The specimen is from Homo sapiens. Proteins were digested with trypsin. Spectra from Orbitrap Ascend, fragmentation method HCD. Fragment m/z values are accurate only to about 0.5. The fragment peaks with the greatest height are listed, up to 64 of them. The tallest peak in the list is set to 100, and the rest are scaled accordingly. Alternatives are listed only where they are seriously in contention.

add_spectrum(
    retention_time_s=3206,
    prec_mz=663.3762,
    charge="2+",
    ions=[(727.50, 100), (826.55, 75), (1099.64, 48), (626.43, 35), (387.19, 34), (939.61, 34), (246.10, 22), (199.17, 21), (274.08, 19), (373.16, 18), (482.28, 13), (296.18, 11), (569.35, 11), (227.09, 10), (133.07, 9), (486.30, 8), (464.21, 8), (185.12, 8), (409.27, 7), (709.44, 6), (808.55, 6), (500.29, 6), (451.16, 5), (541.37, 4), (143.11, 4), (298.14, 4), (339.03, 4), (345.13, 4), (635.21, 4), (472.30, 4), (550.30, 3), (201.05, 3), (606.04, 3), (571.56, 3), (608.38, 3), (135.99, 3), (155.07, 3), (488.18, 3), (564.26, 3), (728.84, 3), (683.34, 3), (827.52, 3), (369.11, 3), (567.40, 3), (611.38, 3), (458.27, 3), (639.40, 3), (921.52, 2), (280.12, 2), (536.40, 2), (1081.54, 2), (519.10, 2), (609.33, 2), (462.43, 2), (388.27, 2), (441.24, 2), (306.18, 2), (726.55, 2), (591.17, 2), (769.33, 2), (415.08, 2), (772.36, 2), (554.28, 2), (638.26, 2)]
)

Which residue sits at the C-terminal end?
Arginine (R).

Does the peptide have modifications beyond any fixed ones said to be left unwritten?
Yep: carbamidomethylation on C3 and a heavy SILAC label on R12.

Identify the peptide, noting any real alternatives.
LIC(+57.02)LVTGSPSIR(+10.01)
Reliability: very high

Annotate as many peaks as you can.
y1 185.12
y2 298.14
y5 569.35
y6 626.43
y7 727.50
y8 826.55
y9 939.61
y10 1099.64
y10(2+) 550.30
b2 227.09
b3 387.19
b4 500.29
y4-18 464.21
y6-18 608.38
y7-18 709.44
y8-18 808.55
y9-18 921.52
y10-18 1081.54
a2 199.17
a4 472.30
y4 or b4-18 482.28
b3 M+1 388.27
y8 M+1 827.52

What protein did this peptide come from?
Aspartate--tRNA ligase, mitochondrial (DARS2, Q6PI48), residues 588 to 599.

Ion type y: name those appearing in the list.
y1, y2, y5, y6, y7, y8, y9 and y10.

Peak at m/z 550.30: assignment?
The peak at m/z 550.30 comes from y10(2+), that is, the last 10 residues (CLVTGSPSIR), charge 2+.